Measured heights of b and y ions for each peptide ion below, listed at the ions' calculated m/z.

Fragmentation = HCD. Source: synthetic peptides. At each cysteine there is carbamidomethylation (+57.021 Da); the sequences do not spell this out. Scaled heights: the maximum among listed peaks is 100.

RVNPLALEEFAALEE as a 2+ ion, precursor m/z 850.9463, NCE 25
* 148.060(6%) = y1
* 277.103(18%) = y2
* 370.220(5%) = b3
* 390.187(19%) = y3
* 447.264(4%) = b8^2+
* 461.224(7%) = y4
* 511.785(18%) = b9^2+
* 532.261(6%) = y5
* 580.357(8%) = b5
* 585.319(35%) = b10^2+
* 620.838(100%) = b11^2+
* 651.394(13%) = b6
* 656.356(71%) = b12^2+
* 679.330(4%) = y6
* 712.898(14%) = b13^2+
* 764.478(15%) = b7
* 777.420(11%) = b14^2+
* 893.520(12%) = b8
* 1022.563(19%) = b9
* 1169.631(11%) = b10
* 1240.668(19%) = b11
* 1311.706(44%) = b12
* 1424.790(26%) = b13

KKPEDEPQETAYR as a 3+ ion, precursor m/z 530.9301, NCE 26
* 129.102(35%) = b2^2+
* 175.119(20%) = y1
* 257.197(11%) = b2
* 299.663(6%) = b5^2+
* 338.182(9%) = y2
* 364.185(12%) = b6^2+
* 409.219(18%) = y3
* 412.711(20%) = b7^2+
* 432.714(100%) = y7^2+
* 476.740(36%) = b8^2+
* 510.267(56%) = y4
* 541.262(26%) = b9^2+
* 591.786(12%) = b10^2+
* 598.320(12%) = b5
* 639.310(66%) = y5
* 667.797(34%) = y11^2+
* 727.362(50%) = b6
* 731.844(10%) = y12^2+
* 767.368(19%) = y6
* 864.421(19%) = y7

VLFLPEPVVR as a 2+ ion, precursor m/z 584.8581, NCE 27
* 175.119(1%) = y1
* 213.160(27%) = b2
* 348.706(19%) = y6^2+
* 360.228(47%) = b3
* 405.248(4%) = y7^2+
* 470.309(6%) = y4
* 473.312(5%) = b4
* 478.782(1%) = y8^2+
* 535.324(1%) = y9^2+
* 599.351(2%) = y5
* 696.404(100%) = y6
* 956.556(30%) = y8
* 1069.641(1%) = y9

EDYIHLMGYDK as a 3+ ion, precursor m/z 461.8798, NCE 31
* 147.113(19%) = y1
* 213.105(1%) = y3^2+
* 241.616(1%) = y4^2+
* 245.077(3%) = b2
* 262.140(28%) = y2
* 363.678(1%) = y6^2+
* 408.140(1%) = b3
* 425.203(8%) = y3
* 432.208(100%) = y7^2+
* 482.225(49%) = y4
* 488.750(30%) = y8^2+
* 570.281(12%) = y9^2+
* 613.265(40%) = y5
* 627.795(9%) = y10^2+
* 726.349(45%) = y6
* 863.408(23%) = y7
* 976.492(3%) = y8

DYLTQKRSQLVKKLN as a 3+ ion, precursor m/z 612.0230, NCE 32
* 133.061(34%) = y1
* 246.145(17%) = y2
* 279.098(85%) = b2
* 374.240(19%) = y3
* 392.182(15%) = b3
* 453.246(4%) = b7^2+
* 493.229(6%) = b4
* 496.762(2%) = b8^2+
* 502.335(11%) = y4
* 543.343(10%) = y9^2+
* 607.391(25%) = y10^2+
* 617.333(3%) = b10^2+
* 666.867(5%) = b11^2+
* 671.420(27%) = y11^2+
* 721.944(100%) = y12^2+
* 730.915(12%) = b12^2+
* 778.486(56%) = y13^2+
* 794.962(17%) = b13^2+
* 851.504(13%) = b14^2+

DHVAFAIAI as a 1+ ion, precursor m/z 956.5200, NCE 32
* 253.093(85%) = b2
* 352.162(91%) = b3
* 423.199(72%) = b4
* 570.267(57%) = b5
* 641.304(100%) = b6
* 754.388(29%) = b7
* 825.425(7%) = b8

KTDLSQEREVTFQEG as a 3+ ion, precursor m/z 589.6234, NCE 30
* 173.092(16%) = b3^2+
* 205.082(12%) = y2
* 230.150(3%) = b2
* 333.140(4%) = y3
* 345.177(6%) = b3
* 544.273(13%) = b9^2+
* 593.807(38%) = b10^2+
* 644.331(100%) = b11^2+
* 717.865(70%) = b12^2+
* 781.894(73%) = b13^2+
* 802.394(6%) = b7

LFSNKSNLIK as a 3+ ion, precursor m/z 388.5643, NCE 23
* 147.113(9%) = y1
* 260.197(2%) = y2
* 261.160(10%) = b2
* 351.729(2%) = y6^2+
* 373.281(1%) = y3
* 408.751(7%) = y7^2+
* 452.267(100%) = y8^2+
* 525.801(90%) = y9^2+
* 574.356(8%) = y5
* 702.451(6%) = y6
* 791.405(3%) = b7
* 816.494(2%) = y7
* 904.489(3%) = b8

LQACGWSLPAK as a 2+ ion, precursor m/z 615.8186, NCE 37
* 147.113(21%) = y1
* 218.150(15%) = y2
* 242.150(43%) = b2
* 313.187(9%) = b3
* 315.203(100%) = y3
* 428.287(12%) = y4
* 459.729(1%) = y8^2+
* 515.319(13%) = y5
* 701.398(5%) = y6
* 758.420(12%) = y7
* 803.350(1%) = b7
* 918.450(9%) = y8
* 989.487(18%) = y9
* 1117.546(1%) = y10